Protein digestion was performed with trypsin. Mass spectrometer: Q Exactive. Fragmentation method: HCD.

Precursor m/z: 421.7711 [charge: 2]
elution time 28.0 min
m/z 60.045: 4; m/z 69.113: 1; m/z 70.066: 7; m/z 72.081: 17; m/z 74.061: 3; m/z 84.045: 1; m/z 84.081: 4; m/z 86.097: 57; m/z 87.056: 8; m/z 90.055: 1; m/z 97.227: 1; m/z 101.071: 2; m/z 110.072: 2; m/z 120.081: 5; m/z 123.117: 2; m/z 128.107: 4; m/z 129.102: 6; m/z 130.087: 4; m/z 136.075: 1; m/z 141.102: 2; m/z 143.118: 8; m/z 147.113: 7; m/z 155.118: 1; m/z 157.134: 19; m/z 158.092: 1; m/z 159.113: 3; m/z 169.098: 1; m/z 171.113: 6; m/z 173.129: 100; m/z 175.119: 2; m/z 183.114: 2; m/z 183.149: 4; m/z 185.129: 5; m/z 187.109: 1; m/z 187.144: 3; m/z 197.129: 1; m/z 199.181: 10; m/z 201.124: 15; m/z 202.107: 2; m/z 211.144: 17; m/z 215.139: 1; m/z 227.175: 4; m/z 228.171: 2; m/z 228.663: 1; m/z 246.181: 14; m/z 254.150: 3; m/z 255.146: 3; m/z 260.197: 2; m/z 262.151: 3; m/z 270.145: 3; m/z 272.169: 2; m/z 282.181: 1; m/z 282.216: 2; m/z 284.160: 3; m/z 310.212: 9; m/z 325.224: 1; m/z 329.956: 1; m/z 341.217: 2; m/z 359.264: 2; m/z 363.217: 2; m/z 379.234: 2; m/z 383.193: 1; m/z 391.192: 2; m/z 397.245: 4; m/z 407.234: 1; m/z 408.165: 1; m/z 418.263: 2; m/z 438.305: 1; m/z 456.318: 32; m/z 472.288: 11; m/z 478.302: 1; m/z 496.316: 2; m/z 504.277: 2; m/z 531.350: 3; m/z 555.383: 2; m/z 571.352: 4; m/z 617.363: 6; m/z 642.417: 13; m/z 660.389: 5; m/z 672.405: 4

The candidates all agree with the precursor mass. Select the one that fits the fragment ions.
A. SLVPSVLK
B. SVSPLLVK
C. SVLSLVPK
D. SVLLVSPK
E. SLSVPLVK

E

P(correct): 0.99
Fragment assignments:
- 173.129: a2
- 86.097: imm. L/I
- 456.318: y4
- 72.081: imm. V
- 211.144: internal-PL
- 201.124: b2
- 246.181: y2
- 642.417: y6
- 310.212: internal-VPL
- 70.066: imm. P
- 147.113: y1
- 129.102: y1-H2O
- 60.045: a1
- 397.245: internal-LSVP
- 130.087: y1-NH3
- 183.149: internal-PL-CO
- 84.081: imm. K-NH3
- 284.160: internal-SVP
- 159.113: internal-SV-CO
- 270.145: b3-H2O
- 555.383: y5
- 183.114: b2-H2O
- 228.171: y2-H2O
- 359.264: y3
- 187.109: internal-SV
- 438.305: y4-H2O
- 228.663: y4^2
- 197.129: internal-VP
- 169.098: internal-SV-H2O